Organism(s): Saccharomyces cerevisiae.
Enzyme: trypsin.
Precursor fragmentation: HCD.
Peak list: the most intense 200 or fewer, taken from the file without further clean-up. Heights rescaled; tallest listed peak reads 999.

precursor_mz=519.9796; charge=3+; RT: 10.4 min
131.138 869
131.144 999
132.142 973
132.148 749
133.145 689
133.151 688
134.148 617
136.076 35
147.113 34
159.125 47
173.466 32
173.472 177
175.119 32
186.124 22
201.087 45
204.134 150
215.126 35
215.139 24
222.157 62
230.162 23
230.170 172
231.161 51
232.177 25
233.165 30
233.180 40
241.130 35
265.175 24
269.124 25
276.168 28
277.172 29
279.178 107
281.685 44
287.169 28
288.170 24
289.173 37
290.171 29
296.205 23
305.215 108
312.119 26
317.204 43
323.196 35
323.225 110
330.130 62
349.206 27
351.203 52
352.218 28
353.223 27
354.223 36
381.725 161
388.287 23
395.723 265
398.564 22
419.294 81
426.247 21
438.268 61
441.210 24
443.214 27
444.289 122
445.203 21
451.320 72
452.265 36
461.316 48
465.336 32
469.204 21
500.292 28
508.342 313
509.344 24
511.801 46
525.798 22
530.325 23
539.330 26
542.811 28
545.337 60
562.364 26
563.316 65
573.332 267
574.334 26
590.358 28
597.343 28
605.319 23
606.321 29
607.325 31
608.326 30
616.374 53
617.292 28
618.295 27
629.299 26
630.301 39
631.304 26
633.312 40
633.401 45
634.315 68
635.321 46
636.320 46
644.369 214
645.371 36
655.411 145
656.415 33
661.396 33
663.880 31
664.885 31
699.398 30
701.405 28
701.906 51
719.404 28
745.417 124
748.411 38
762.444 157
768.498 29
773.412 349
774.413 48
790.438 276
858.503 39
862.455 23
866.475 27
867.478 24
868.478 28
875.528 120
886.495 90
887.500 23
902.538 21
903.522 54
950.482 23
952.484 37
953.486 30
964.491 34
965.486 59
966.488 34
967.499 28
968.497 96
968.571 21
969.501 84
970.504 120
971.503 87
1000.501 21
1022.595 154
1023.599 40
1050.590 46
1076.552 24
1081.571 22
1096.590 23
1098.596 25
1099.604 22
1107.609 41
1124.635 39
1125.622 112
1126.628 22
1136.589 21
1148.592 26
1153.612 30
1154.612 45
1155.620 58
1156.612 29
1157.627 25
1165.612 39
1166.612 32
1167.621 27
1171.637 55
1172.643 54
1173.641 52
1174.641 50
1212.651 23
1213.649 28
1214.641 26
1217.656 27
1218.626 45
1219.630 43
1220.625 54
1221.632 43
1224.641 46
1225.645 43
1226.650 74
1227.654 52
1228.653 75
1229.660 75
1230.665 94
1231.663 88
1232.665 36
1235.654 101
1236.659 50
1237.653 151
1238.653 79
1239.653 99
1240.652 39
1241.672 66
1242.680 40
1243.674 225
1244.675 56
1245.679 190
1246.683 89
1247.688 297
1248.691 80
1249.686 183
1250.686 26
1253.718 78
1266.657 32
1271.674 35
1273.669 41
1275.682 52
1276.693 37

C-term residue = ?
Lysine, K.

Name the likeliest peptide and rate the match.
[+304.2054]-REAELFGK[+304.2054] (prob. 99%)

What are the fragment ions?
m/z 231.161: b1++
m/z 287.169: b2-NH3++
m/z 305.215: whole tag
m/z 312.119: int. EAE-H2O
m/z 330.130: int. EAE
m/z 395.723: b4++
m/z 443.214: int. EAEL
m/z 451.320: y1+
m/z 452.265: b5++
m/z 461.316: b1+
m/z 508.342: y2+
m/z 509.344: y2+ iso1
m/z 525.798: b6++
m/z 562.364: a2+
m/z 573.332: b2-NH3+
m/z 574.334: b2-NH3+ iso1
m/z 590.358: b2+
m/z 633.401: a3+
m/z 644.369: b3-NH3+
m/z 645.371: b3-NH3+ iso1
m/z 655.411: y3+
m/z 656.415: y3+ iso1
m/z 661.396: b3+
m/z 762.444: a4+
m/z 768.498: y4+
m/z 773.412: b4-NH3+
m/z 774.413: b4-NH3+ iso1
m/z 790.438: b4+
m/z 875.528: a5+
m/z 886.495: b5-NH3+
m/z 887.500: b5-NH3+ iso1
m/z 903.522: b5+
m/z 968.571: y6+
m/z 1022.595: a6+
m/z 1023.599: a6+ iso1
m/z 1050.590: b6+
m/z 1107.609: b7+

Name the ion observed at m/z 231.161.
Identity of m/z 231.161: b1++ - the first residue (R), charge 2+.

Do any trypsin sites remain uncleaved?
The enzyme failed to cut after R1, giving a count of 1.